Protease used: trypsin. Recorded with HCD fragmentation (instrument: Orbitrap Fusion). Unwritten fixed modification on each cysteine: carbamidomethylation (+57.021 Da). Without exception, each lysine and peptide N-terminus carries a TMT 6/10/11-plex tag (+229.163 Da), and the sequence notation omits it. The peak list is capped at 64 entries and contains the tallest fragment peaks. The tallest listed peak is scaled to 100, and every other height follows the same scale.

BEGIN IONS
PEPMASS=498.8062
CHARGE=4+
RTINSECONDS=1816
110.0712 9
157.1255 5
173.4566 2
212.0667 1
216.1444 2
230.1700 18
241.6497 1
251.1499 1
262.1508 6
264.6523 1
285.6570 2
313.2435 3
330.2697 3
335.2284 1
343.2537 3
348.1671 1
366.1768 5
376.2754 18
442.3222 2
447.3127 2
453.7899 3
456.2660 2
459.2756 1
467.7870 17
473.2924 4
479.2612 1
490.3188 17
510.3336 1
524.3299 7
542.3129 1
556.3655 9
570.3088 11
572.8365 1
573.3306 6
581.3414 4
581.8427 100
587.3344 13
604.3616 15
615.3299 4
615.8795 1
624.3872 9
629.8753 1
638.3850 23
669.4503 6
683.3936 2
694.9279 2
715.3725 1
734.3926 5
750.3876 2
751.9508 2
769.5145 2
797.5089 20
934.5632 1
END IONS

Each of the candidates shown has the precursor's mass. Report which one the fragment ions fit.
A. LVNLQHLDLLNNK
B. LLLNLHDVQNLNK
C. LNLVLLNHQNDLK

A. Matched ions (b and y): 15 for A, 5 for B and 4 for C.

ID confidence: 0.99
Peak identities: 376.2754 [y_1], 490.3188 [y_2], 604.3616 [y_3], 343.2537 [b_1], 442.3222 [b_2], 556.3655 [b_3], 669.4503 [b_4], 797.5089 [b_5], 934.5632 [b_6], 467.7870 [b_6^2], 524.3299 [b_7^2], 581.8427 [b_8^2], 638.3850 [b_9^2], 694.9279 [b_10^2], 751.9508 [b_11^2], 473.2924 [y_2-NH3], 587.3344 [y_3-NH3], 459.2756 [b_6-NH3^2], 572.8365 [b_8-H2O^2], 573.3306 [b_8-NH3^2], 629.8753 [b_9-NH3^2], 769.5145 [a_5], 251.1499 [internal HL], 366.1768 [internal HLD], 479.2612 [internal HLDL], 110.0712 [Imm-H], 230.1700 [intact tag]